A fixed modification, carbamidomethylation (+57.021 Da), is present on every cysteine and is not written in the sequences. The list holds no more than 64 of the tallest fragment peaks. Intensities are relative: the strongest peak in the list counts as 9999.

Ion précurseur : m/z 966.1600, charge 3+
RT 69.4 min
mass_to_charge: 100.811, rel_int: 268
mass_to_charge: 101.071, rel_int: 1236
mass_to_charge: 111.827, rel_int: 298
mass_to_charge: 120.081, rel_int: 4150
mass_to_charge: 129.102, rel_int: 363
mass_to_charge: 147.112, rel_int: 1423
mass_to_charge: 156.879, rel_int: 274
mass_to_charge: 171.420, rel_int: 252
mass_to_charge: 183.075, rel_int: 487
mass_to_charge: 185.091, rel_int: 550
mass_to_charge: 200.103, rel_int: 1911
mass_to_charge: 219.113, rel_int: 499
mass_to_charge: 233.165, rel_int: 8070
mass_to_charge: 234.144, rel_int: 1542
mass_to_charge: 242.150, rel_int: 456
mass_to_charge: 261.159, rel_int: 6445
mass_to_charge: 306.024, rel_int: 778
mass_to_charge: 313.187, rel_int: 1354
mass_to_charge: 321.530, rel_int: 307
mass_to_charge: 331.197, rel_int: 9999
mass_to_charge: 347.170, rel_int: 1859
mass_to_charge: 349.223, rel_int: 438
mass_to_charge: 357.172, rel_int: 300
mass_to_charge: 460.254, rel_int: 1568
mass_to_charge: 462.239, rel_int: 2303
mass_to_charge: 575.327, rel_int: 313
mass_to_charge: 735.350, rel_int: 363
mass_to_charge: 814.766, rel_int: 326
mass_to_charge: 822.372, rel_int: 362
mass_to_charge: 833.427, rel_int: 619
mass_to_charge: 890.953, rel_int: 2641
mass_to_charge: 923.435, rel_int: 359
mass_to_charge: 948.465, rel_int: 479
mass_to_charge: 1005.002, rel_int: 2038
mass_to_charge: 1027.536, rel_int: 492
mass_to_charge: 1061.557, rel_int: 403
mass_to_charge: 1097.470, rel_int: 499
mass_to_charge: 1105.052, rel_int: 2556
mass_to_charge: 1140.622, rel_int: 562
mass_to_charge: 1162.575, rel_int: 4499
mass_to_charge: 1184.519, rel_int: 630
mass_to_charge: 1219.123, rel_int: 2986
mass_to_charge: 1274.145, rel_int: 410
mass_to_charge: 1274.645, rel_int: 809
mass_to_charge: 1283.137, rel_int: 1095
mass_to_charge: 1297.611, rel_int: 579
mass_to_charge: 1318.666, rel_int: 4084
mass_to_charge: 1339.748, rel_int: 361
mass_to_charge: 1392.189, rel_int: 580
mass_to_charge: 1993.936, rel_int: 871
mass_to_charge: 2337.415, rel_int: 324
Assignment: IFAQLDSIIDDRVILSSSTSCLMPSK [probable, 90%]
Formula: C125H210N32O42S2 | Calculated monoisotopic mass: 2895.4722 Da | Source protein: Lambda-crystallin homolog (CRYL1, Q9Y2S2) | Location: 105-130 | Organism: Homo sapiens
Peak identities:
mass_to_charge: 100.811, rel_int: 268, assignment: unknown
mass_to_charge: 101.071, rel_int: 1236, assignment: Imm-Q
mass_to_charge: 111.827, rel_int: 298, assignment: unknown
mass_to_charge: 120.081, rel_int: 4150, assignment: Imm-F
mass_to_charge: 129.102, rel_int: 363, assignment: y_1-H2O
mass_to_charge: 147.112, rel_int: 1423, assignment: y_1
mass_to_charge: 156.879, rel_int: 274, assignment: unknown
mass_to_charge: 171.420, rel_int: 252, assignment: unknown
mass_to_charge: 183.075, rel_int: 487, assignment: unknown
mass_to_charge: 185.091, rel_int: 550, assignment: internal PS
mass_to_charge: 200.103, rel_int: 1911, assignment: internal AQ
mass_to_charge: 219.113, rel_int: 499, assignment: internal FA
mass_to_charge: 233.165, rel_int: 8070, assignment: a_2
mass_to_charge: 234.144, rel_int: 1542, assignment: y_2
mass_to_charge: 242.150, rel_int: 456, assignment: internal QL
mass_to_charge: 261.159, rel_int: 6445, assignment: b_2
mass_to_charge: 306.024, rel_int: 778, assignment: unknown
mass_to_charge: 313.187, rel_int: 1354, assignment: y_3-H2O
mass_to_charge: 321.530, rel_int: 307, assignment: unknown
mass_to_charge: 331.197, rel_int: 9999, assignment: y_3
mass_to_charge: 347.170, rel_int: 1859, assignment: internal FAQ
mass_to_charge: 349.223, rel_int: 438, assignment: unknown
mass_to_charge: 357.172, rel_int: 300, assignment: unknown
mass_to_charge: 460.254, rel_int: 1568, assignment: b_4
mass_to_charge: 462.239, rel_int: 2303, assignment: y_4
mass_to_charge: 575.327, rel_int: 313, assignment: y_5
mass_to_charge: 735.350, rel_int: 363, assignment: y_6
mass_to_charge: 814.766, rel_int: 326, assignment: unknown
mass_to_charge: 822.372, rel_int: 362, assignment: y_7
mass_to_charge: 833.427, rel_int: 619, assignment: y_15(2+)
mass_to_charge: 890.953, rel_int: 2641, assignment: y_16(2+)
mass_to_charge: 923.435, rel_int: 359, assignment: y_8
mass_to_charge: 948.465, rel_int: 479, assignment: y_17(2+)
mass_to_charge: 1005.002, rel_int: 2038, assignment: y_18(2+)
mass_to_charge: 1027.536, rel_int: 492, assignment: unknown
mass_to_charge: 1061.557, rel_int: 403, assignment: y_19(2+)
mass_to_charge: 1097.470, rel_int: 499, assignment: unknown
mass_to_charge: 1105.052, rel_int: 2556, assignment: y_20(2+)
mass_to_charge: 1140.622, rel_int: 562, assignment: unknown
mass_to_charge: 1162.575, rel_int: 4499, assignment: y_21(2+)
mass_to_charge: 1184.519, rel_int: 630, assignment: y_11
mass_to_charge: 1219.123, rel_int: 2986, assignment: y_22(2+)
mass_to_charge: 1274.145, rel_int: 410, assignment: y_23-H2O(2+)
mass_to_charge: 1274.645, rel_int: 809, assignment: b_23-H2O(2+)
mass_to_charge: 1283.137, rel_int: 1095, assignment: y_23(2+)
mass_to_charge: 1297.611, rel_int: 579, assignment: y_12
mass_to_charge: 1318.666, rel_int: 4084, assignment: y_24(2+)
mass_to_charge: 1339.748, rel_int: 361, assignment: unknown
mass_to_charge: 1392.189, rel_int: 580, assignment: y_25(2+)
mass_to_charge: 1993.936, rel_int: 871, assignment: unknown
mass_to_charge: 2337.415, rel_int: 324, assignment: unknown

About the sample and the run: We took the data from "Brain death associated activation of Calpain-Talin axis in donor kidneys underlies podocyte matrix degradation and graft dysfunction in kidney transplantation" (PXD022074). Sample source (organism): Homo sapiens. The digestion used trypsin. The peptides were measured on Q Exactive HF.